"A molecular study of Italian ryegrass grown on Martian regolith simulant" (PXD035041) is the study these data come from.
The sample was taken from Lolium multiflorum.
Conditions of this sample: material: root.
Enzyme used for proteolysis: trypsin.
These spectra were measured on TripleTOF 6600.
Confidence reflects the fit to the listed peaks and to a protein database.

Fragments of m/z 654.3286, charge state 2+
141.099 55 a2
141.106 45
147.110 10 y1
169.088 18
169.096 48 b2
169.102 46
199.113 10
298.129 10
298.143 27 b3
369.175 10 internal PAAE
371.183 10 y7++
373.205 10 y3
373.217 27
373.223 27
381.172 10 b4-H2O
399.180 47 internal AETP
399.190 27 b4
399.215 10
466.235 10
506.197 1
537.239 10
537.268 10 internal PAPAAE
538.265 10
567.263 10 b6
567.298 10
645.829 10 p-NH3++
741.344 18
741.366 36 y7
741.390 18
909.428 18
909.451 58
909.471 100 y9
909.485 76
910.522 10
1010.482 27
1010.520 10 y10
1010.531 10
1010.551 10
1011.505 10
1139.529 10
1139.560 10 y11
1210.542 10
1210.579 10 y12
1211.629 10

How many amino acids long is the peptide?
13 residues.

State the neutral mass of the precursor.
1306.643 Da, which is the difference m/z − 1.00728 multiplied by 2.

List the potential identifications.
PAETPAPAAEPEK
P(correct): 0.99